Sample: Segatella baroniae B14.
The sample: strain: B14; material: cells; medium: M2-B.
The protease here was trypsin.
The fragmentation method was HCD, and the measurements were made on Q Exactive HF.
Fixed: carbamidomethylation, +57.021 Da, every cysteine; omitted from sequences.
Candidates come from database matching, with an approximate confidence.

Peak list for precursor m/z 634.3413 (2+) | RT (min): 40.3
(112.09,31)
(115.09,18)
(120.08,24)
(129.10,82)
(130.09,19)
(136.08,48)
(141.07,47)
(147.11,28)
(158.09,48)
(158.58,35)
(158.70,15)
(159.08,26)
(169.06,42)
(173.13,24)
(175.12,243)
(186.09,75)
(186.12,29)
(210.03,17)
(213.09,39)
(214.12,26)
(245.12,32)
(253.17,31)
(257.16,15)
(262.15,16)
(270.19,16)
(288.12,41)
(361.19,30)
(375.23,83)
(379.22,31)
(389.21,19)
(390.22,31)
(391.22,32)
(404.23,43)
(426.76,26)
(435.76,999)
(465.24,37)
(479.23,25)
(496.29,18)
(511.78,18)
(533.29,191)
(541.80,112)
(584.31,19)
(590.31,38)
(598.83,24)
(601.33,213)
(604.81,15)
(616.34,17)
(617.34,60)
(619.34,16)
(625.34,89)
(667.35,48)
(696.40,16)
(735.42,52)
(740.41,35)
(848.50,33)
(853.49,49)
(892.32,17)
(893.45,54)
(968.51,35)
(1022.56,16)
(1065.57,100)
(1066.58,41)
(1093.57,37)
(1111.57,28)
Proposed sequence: ANPDLRPEISR, 0.99
Modified residues: none; Formula: C53H90N18O18; Calculated mass: 1266.6680 Da; Precursor error: -0.0 ppm; Intensity explained: 72%; Cleavages seen: 8 of 10; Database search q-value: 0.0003; Protein: TonB-linked outer membrane receptor P92 (PBR_1253, D8DTK2); Protein positions: 499-509
Fragment annotation: y7²⁺ at 435.76, y1 at 175.12, y5 at 601.33, y9-NH3²⁺ at 533.29, y9²⁺ at 541.80, y9-NH3 at 1065.57, prec-H2O²⁺ at 625.34, y3 at 375.23, b2 at 186.09, b8 at 893.45, y7-NH3 at 853.49, a2 at 158.09, b6 at 667.35, b2-NH3 at 169.06, internal-PD at 213.09, y10-NH3²⁺ at 590.31, b10 at 1093.57, y8-NH3 at 968.51, y6-NH3 at 740.41, y2-NH3 at 245.12, Imm-R-NH3 at 112.09, y6²⁺ at 379.22, y7-H2O²⁺ at 426.76, y10²⁺ at 598.83, y5-NH3 at 584.31, internal-LRPE at 496.29, y2 at 262.15, internal-LR at 270.19